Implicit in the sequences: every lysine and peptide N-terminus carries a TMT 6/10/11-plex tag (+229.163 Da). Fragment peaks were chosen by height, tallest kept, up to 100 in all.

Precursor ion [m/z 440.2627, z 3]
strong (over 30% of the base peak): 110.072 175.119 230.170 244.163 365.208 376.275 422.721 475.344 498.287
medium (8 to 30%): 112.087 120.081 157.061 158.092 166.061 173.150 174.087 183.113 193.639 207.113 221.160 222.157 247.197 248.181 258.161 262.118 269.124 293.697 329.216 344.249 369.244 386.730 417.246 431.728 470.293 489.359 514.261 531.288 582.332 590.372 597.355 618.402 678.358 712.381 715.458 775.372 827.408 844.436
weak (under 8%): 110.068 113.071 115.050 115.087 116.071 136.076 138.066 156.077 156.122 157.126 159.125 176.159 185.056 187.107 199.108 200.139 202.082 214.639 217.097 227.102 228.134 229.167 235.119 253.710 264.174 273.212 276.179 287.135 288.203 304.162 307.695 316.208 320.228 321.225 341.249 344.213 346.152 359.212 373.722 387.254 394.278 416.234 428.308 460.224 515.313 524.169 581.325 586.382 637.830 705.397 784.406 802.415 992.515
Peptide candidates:
- REVDDVK, 99%
Elemental formula: C51[13C]8H101N13[15N]2O18
Error: +0.3 ppm
Matched intensity: 38%
Stretches of unproven order: none
Peak identities: {"Imm-R-NH3": 112.09, "b1^2": 193.64, "cleaved tag": 230.17, "b2^2": 258.16, "b3^2": 307.70, "b4^2": 365.21, "y1": 376.28, "b5^2": 422.72, "y2": 475.34, "b2-NH3": 498.29, "b2": 515.31, "a3": 586.38, "y3": 590.37, "b3-NH3": 597.36, "y4": 705.40, "b4-NH3": 712.38, "b5-NH3": 827.41, "b5": 844.44}

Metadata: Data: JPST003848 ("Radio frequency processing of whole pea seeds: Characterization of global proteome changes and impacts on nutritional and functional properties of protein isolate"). Sample origin: Lathyrus oleraceus subsp. oleraceus. Sample details: material: seed protein isolate. The peptides come from proteins digested with trypsin. Instrument: Q Exactive, HCD.